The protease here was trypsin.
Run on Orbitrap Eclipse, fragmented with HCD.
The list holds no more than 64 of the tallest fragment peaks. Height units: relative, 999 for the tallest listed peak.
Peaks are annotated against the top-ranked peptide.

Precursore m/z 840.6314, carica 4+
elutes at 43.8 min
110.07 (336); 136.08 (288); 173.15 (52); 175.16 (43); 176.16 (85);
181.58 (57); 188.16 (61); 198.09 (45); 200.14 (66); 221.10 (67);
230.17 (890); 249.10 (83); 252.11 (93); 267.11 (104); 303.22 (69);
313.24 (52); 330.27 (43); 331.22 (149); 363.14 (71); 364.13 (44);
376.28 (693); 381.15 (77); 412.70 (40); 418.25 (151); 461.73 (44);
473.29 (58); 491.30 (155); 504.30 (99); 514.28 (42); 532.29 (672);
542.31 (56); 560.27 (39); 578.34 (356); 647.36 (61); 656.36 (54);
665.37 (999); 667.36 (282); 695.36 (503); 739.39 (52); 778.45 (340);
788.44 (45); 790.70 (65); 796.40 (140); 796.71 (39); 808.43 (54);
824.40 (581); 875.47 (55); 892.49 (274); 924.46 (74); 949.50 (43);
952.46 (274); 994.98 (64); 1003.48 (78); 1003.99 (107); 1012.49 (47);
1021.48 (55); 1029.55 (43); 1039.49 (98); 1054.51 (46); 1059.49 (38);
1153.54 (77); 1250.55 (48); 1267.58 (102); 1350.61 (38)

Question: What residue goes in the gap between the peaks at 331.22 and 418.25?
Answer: A gap of 87.03 fits serine (S), residue mass 87.03.

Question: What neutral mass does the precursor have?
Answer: From (m/z − 1.00728) × 4 we get 3358.496 Da.

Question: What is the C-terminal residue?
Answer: K = lysine.

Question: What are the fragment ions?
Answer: 376.28 = y1; 491.30 = y2; 578.34 = y3; 665.37 = y4; 778.45 = y5; 892.49 = y6; 1029.55 = y7; 331.22 = b1; 418.25 = b2; 532.29 = b3; 695.36 = b4; 824.40 = b5; 952.46 = b6; 1039.49 = b7; 1153.54 = b8; 1267.58 = b9; 473.29 = y2-H2O; 647.36 = y4-H2O; 875.47 = y6-NH3; 514.28 = b3-H2O; 1021.48 = b7-H2O; 1250.55 = b9-NH3; 1350.61 = b10-H3PO4; 303.22 = a1; 504.30 = a3; 667.36 = a4; 796.40 = a5; 924.46 = a6; 249.10 = internal EH-H2O; 252.11 = internal HN; 267.11 = internal EH; 363.14 = internal EHN-H2O; 381.15 = internal EHN; 739.39 = internal K(+229.16)DEH; 110.07 = immonium H; 136.08 = immonium Y; 230.17 = cleaved tag

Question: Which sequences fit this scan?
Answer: (+229.16)-TSNYEQSNNT(+79.97)NS(+79.97)K(+229.16)DEHNISSDK(+229.16)
Confidence: confident, 99%
Alternatives: none in contention